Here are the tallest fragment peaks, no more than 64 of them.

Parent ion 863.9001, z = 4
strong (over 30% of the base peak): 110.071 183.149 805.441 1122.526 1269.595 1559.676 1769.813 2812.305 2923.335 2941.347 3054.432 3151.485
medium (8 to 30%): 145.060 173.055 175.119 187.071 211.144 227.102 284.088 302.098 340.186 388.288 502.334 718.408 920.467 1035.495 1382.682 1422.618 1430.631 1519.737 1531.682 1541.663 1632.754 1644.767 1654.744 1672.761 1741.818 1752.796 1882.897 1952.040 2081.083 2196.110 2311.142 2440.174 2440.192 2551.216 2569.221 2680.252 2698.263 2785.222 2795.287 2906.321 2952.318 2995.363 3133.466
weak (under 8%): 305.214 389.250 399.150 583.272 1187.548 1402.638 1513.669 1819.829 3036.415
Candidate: DGEPIENEEEDDEK[TMTpro]HIFSDDSSELTIR, confident, 99%
Mods: a TMTpro tag on K14; Protein's organism: Rattus norvegicus
Ion assignments: 175.119 y(1), 389.250 y(3), 502.334 y(4), 718.408 y(6), 805.441 y(7), 920.467 y(8), 1035.495 y(9), 1122.526 y(10), 1269.595 y(11), 1382.682 y(12), 1519.737 y(13), 1952.040 y(14), 2081.083 y(15), 2196.110 y(16), 2311.142 y(17), 2440.174 y(18), 2569.221 y(19), 2698.263 y(20), 2812.305 y(21), 2941.347 y(22), 3054.432 y(23), 3151.485 y(24), 173.055 b(2), 302.098 b(3), 399.150 b(4), 2551.216 y(19)-H2O, 2680.252 y(20)-H2O, 2795.287 y(21)-NH3, 2923.335 y(22)-H2O, 3036.415 y(23)-H2O, 3133.466 y(24)-H2O, 284.088 b(3)-H2O, 145.060 a(2), 183.149 internal PI-CO, 187.071 internal GE, 211.144 internal PI, 227.102 internal EP, 340.186 internal EPI, 583.272 internal PIENE, 110.071 H immonium, 305.214 whole tag

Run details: This sample is of Rattus norvegicus origin. Experimental condition: material: hippocampus; time: aged (70 weeks old at start); tmt mix: ethanol gavage and water gavage rats; fraction: 23. Proteolysis was carried out with trypsin. The spectra were recorded on Q Exactive HF.